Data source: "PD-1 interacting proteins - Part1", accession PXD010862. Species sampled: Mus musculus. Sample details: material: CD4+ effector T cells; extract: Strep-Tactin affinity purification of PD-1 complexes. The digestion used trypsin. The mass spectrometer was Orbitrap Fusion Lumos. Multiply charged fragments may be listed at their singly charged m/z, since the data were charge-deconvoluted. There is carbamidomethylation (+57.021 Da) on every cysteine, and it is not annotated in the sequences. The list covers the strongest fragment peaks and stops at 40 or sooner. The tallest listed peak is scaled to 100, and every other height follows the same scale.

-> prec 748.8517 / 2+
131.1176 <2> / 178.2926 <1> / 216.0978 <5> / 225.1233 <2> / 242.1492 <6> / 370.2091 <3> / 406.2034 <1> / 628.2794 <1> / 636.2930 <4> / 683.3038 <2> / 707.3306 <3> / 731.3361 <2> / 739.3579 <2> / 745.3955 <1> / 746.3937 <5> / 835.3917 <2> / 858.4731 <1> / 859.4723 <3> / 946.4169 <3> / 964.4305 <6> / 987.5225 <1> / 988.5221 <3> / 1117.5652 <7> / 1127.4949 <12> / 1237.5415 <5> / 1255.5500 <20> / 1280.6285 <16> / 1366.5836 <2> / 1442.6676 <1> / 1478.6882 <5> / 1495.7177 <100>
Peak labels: 406.2034 = y4, 636.2930 = y6, 707.3306 = y7, 835.3917 = y8, 964.4305 = y9, 1127.4949 = y10, 1255.5500 = y11, 628.2794 = y11^2, 242.1492 = b2, 370.2091 = b3, 946.4169 = y9-18, 1237.5415 = y11-18, 1366.5836 = y12-17, 683.3038 = y12-18^2, 225.1233 = b2-17
Possible peptides:
1. LQQYT(+27.99)QATESSGR	fairly high
Modified residues: formylation on T5
Chemical formula: C61H97N19O25
Monoisotopic mass: 1495.6903 Da
Mass error: -1.0 ppm
Intensity explained: 31%
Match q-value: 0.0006
From protein: Lymphocyte-specific protein 1 (Lsp1, P19973)
Residues: 222-234
Organism: Mus musculus